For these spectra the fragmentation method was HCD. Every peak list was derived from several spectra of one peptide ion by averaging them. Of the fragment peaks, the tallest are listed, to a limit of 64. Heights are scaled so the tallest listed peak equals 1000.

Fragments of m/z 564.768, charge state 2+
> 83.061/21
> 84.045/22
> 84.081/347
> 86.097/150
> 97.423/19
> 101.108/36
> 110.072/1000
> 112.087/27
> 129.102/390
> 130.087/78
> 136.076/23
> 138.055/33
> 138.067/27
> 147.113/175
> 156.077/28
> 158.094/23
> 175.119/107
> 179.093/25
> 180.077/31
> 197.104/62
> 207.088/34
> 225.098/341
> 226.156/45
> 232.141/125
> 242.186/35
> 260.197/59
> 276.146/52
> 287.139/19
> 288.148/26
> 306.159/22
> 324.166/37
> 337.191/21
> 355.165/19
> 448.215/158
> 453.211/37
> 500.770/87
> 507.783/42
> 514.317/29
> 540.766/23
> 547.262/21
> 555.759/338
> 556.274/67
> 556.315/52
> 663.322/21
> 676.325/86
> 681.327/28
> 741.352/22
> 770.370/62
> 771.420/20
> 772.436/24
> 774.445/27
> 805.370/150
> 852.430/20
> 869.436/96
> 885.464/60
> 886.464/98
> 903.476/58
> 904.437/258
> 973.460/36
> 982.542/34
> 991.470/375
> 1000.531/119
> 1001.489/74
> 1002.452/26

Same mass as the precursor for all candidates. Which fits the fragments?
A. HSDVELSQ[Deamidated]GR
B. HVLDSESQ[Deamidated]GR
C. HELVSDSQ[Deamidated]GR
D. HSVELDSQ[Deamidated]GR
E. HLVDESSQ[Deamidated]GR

Best fit: D

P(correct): 99%
Peaks accounted for: 110.072 -> imm(H) | 991.470 -> y9 | 225.098 -> b2 | 555.759 -> precursor-H2O²⁺ | 904.437 -> y8 | 448.215 -> y4 | 805.370 -> y7 | 86.097 -> imm(L/I) | 232.141 -> y2 | 175.119 -> y1 | 676.325 -> y6 | 197.104 -> a2 | 453.211 -> b4 | 324.166 -> b3 | 973.460 -> y9-H2O | 207.088 -> b2-H2O | 681.327 -> b6 | 112.087 -> imm(R-NH3) | 158.094 -> y1-NH3 | 84.045 -> imm(E-H2O) | 306.159 -> b3-H2O